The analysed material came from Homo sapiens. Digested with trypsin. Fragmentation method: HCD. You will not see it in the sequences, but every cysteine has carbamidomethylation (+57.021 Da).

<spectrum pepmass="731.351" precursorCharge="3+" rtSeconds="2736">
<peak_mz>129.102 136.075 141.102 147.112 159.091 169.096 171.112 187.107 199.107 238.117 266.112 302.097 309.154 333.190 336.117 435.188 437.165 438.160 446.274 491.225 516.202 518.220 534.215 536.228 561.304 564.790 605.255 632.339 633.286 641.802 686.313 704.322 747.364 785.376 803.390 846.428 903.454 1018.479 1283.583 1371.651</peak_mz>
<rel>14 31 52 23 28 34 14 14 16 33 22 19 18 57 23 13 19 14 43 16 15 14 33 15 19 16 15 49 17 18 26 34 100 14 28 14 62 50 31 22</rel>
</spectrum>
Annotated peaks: 147.112 y(1), 333.190 y(2), 446.274 y(3), 561.304 y(4), 632.339 y(5), 747.364 y(6), 846.428 y(7), 903.454 y(8), 1018.479 y(9), 169.096 b(2), 605.255 b(6), 704.322 b(7), 803.390 b(8), 129.102 y(1)-H2O, 1371.651 y(13)-H2O, 309.154 b(4)-H2O, 686.313 b(7)-H2O, 785.376 b(8)-H2O, 141.102 a(2), 171.112 int. VA, 199.107 int. PT, 302.097 int. DAD, 336.117 int. GYD, 435.188 int. GYDV, 437.165 int. TGYD, 534.215 int. PTGYD, 633.286 int. PTGYDV, 136.075 immonium Y, 159.091 immonium W
Best match: APTGYDVVAQTADGVDADLWK
Match confidence: almost certain
PTMs: none
Matched intensity: 81%
Cleavages seen: 13 of 20
Neutral mass: 2191.031 Da